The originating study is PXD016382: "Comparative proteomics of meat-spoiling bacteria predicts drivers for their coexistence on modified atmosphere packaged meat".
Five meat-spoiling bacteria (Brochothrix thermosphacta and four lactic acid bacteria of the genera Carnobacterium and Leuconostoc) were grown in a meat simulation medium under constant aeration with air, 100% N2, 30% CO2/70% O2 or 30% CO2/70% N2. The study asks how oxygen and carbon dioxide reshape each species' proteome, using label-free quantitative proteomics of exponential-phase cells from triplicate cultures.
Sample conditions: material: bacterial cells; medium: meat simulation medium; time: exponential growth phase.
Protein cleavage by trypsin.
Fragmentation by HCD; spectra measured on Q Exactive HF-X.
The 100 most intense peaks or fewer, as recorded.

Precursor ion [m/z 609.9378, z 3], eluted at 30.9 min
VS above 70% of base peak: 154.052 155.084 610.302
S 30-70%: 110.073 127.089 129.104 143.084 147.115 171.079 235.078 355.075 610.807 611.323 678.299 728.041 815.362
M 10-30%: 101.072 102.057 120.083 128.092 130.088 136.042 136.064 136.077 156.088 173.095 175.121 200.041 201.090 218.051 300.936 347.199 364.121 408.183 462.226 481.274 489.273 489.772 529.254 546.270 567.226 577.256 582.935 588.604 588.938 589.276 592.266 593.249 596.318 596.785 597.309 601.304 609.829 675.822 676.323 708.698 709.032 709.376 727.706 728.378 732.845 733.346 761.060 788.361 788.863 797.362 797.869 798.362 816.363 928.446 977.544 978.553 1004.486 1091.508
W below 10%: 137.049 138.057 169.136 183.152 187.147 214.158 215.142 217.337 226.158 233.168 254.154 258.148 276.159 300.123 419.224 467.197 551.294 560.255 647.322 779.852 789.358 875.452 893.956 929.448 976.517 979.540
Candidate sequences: {"SM[+15.9949]ENGTTYLHTDDAEK": "99%"}
PTMs: oxidation on M2
Calculated monoisotopic mass: 1826.7629 Da
Precursor mass error: +15.7 ppm
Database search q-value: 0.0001
Peak labels: 129.10: y1-H2O | 235.08: b2 | 815.36: y7 | 147.12: y1 | 110.07: Imm-H | 171.08: b2-CH4SO | 678.30: y6 | 546.27: y9++ | 797.36: y14++ | 130.09: y1-NH3 | 675.82: y12++ | 136.08: Imm-Y | 788.86: y14-H2O++ M+1 | 588.60: precursor-CH4SO+++ | 788.36: y14-H2O++ | 797.87: y14++ M+1 | 816.36: y7 M+1 | 928.45: y8 | 588.94: precursor-CH4SO+++ M+1 | 102.06: Imm-E | 676.32: y12++ M+1 | 732.85: y13++ | 347.20: y3 | 408.18: y7++ | 733.35: y13++ M+1 | 589.28: precursor-CH4SO+++ M+2 | 462.23: y4 | 1091.51: y9 | 364.12: b3 | 577.26: y5 | 596.79: y10++ | 647.32: y11++ | 300.12: b3-CH4SO | 789.36: y14-H2O++ M+2 | 258.15: y2-H2O | 276.16: y2 | 929.45: y8 M+1